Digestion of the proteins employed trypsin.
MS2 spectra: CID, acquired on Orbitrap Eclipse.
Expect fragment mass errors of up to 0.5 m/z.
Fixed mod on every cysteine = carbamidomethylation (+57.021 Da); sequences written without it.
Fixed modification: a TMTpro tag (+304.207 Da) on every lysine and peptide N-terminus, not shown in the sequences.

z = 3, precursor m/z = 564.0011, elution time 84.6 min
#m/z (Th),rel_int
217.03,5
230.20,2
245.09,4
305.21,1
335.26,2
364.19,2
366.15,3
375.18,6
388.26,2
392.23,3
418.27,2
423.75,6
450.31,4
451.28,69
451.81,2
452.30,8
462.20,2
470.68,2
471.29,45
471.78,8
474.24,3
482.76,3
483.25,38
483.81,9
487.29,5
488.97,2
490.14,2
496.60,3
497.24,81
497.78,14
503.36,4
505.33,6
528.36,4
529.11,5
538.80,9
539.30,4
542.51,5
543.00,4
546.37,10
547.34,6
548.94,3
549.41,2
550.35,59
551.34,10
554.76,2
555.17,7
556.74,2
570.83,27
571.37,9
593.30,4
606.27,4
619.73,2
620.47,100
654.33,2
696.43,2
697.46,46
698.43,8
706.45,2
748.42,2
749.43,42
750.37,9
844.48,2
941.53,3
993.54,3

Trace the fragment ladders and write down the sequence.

The precursor m/z of 564.0011 at charge 3+ translates to a neutral mass of 1688.981 Da.

Series: y; read from: C-terminus; start: water plus a proton (19.018):
y1 451.28: +432.26 = K(+304.21)
y2 550.35: +99.07 = V
y3 697.46: +147.11 = F
y4 844.48: +147.02 = F
y5 941.53: +97.05 = P
Subtracting the last y ion from MH+: 748.46 = an unresolved gap

b series from the N-terminal end, starting value H+ (1.007):
b1 418.27: +417.26 = L/I with the terminal +304.21
b2 505.33: +87.06 = S
b4 749.43: +244.10 = a gap that could be D + E, or F + P, or L/I + M, or M(+15.99) + P
b6 993.54: +244.11 = a gap that could be D + E, or F + P, or L/I + M, or M(+15.99) + P
Step from the final b ion to the whole peptide (MH+ - H2O): 678.44 = an unresolved gap

So far the sequence reads LS<gap 244.10>PFFVK, with masses in place of the unread parts. I and L are not distinguished.

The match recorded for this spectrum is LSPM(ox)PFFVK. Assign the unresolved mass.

The gap of 244.10 is PM(ox), calculated 244.088.
Whole peptide: calculated 1688.982 Da, measured 1688.981.

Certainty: 99%
What each peak is: {"620.47": "b_8^2", "497.24": "b_6^2", "451.28": "y_1", "550.35": "y_2", "697.46": "y_3", "471.29": "y_5^2", "749.43": "b_4", "570.83": "b_7^2", "551.34": "y_2+i", "750.37": "b_4+i", "698.43": "y_3+i", "423.75": "b_5^2", "375.18": "b_4^2", "505.33": "b_2", "487.29": "b_2-18", "593.30": "y_7^2", "941.53": "y_5", "993.54": "b_6", "418.27": "b_1", "844.48": "y_4"}